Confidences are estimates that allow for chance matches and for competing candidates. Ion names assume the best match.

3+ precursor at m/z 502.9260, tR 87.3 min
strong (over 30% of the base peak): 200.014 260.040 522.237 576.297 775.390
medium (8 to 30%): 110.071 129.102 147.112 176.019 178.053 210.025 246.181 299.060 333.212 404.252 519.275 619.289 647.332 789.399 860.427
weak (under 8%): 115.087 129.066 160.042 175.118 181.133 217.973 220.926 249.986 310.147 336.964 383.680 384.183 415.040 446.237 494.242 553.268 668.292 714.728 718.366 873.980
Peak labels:
129.066  internal GA
129.102  y1-H2O
147.112  y1
246.181  y2
310.147  b5(2+)
333.212  y3
404.252  y4
494.242  a4
519.275  y5
522.237  b4
576.297  y6
619.289  b5
647.332  y7
718.366  y8
775.390  y9
789.399  b7
860.427  b8
Proposed sequence: KMDFPIGAAGN(+0.98)ASVK [99%]
Elemental formula: C66H107N17O21S | Precursor error: +0.9 ppm | Cleavages seen: 11 of 14 | Source protein: Uncharacterized protein (C3747_29g1005c, A0A2V2X6F9)

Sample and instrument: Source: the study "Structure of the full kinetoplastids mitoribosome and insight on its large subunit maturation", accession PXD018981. The study's record names Leishmania tarentolae and Trypanosoma cruzi cruzi. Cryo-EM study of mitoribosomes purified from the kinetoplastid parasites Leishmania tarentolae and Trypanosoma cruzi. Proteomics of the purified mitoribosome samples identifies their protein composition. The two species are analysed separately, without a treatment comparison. The peptides result from digestion with trypsin. Data acquired on Q Exactive.